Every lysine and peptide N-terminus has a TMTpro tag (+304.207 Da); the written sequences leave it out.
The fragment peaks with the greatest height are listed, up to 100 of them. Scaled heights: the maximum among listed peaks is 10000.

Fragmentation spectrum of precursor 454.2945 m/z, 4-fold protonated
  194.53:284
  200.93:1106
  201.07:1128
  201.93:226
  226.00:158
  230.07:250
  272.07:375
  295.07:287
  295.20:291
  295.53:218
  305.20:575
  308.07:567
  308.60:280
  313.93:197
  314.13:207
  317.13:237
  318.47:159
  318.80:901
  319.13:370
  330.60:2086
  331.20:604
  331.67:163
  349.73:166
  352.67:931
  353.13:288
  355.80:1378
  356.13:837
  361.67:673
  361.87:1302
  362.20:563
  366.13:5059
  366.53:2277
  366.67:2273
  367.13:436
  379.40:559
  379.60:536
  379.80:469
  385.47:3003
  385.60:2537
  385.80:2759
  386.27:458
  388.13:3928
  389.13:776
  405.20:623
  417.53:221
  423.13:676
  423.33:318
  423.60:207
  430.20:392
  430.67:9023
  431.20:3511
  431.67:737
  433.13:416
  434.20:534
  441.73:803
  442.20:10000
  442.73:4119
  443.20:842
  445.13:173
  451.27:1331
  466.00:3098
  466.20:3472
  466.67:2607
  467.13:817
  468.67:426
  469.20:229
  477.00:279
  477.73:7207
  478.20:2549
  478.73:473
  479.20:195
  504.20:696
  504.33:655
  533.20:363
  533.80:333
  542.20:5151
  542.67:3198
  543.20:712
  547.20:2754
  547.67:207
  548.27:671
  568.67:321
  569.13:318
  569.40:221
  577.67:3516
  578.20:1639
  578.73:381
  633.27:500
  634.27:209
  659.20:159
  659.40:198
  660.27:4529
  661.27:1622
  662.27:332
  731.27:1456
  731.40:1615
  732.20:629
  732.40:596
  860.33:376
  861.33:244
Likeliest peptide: EILAEAKK
Probability: 99%
Next best: none
Formula: C64[13C]21H147N13[15N]6O22; Monoisotopic mass: 1813.1495 Da; Error: -0.3 ppm; Matched intensity: 46%; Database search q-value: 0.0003; Protein match: Immunoglobulin G-binding protein A (spa, P38507); Residues: 312-319; Precursor neutral mass: 1813.149 Da; Residues whose order the peaks leave open: E1-I2
Marked peaks: y(2)++ 442.20 | b(5)++ 430.67 | y(3)++ 477.73 | y(4)++ 542.20 | b(4)++ 366.13 | b(3) 660.27 | y(5)++ 577.67 | b(6)++ 466.20 | y(5)+++ 385.47 | b(2) 547.20 | b(3) isotope 661.27 | b(4) 731.40 | y(1) 451.27 | y(4)+++ 361.87 | b(5) 860.33 | b(5) isotope 861.33

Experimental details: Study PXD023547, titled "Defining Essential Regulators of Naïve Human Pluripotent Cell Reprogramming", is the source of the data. Source organism: Homo sapiens. Sample conditions: material: pluripotent stem cell chromatin; extract: anti-PCGF3+5 chromatin immunoprecipitation (RIME). Protein cleavage by trypsin. The fragmentation method was CID, and the measurements were made on Orbitrap Fusion Lumos. Fragment m/z values are accurate only to about 0.5.